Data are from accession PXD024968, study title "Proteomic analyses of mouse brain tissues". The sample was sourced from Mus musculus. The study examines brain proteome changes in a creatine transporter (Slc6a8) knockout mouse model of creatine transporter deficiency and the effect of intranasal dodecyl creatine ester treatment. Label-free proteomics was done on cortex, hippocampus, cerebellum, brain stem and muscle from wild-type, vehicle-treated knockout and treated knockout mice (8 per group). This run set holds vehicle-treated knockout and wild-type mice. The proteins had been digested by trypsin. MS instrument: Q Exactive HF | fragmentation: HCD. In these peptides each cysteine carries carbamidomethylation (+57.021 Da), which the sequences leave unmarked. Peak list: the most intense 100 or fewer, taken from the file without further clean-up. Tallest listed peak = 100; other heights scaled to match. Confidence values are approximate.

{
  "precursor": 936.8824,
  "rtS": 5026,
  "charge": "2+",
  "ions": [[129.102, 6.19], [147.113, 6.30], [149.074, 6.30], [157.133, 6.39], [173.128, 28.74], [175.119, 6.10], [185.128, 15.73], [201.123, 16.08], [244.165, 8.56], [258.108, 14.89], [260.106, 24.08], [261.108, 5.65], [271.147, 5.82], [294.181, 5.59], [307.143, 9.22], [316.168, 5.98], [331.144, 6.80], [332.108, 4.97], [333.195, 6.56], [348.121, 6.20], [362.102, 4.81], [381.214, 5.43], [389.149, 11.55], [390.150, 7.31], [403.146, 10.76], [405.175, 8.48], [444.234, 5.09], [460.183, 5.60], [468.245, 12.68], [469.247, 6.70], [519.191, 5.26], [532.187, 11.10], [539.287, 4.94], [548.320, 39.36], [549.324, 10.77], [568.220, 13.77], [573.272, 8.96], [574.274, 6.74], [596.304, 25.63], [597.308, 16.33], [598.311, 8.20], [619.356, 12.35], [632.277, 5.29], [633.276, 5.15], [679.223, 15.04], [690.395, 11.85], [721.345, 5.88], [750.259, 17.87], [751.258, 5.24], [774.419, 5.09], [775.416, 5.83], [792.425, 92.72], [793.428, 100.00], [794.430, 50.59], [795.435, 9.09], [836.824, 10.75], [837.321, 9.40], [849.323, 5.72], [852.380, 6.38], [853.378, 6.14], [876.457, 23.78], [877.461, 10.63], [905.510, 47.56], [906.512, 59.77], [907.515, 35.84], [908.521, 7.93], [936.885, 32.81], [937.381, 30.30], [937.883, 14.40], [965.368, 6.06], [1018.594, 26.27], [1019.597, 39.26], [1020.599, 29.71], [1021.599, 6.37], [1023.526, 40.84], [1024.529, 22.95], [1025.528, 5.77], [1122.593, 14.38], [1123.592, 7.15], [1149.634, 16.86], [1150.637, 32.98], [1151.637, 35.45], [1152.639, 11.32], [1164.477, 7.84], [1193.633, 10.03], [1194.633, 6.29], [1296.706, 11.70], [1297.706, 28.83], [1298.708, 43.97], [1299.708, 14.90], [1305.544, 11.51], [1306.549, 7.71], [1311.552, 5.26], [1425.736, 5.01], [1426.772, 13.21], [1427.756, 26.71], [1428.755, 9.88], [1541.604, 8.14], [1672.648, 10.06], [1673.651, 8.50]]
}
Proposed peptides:
1. TVMDDFAQFLDTCCK + a sodium ion in place of a proton (+21.982 Da) (site open): 0.40
Peak annotations: 129.102 y1-H2O, 147.113 y1, 173.128 a2, 201.123 b2, 307.143 y2, 568.220 y4, 836.824 y13(2+), 837.321 y13(2+)+i, 936.885 p(2+), 937.381 p(2+)+i, 937.883 p(2+)+2i, 1164.477 y9, 1305.544 b11, 1306.549 b11+i, 1311.552 y10, 1541.604 y12, 1672.648 y13, 1673.651 y13+i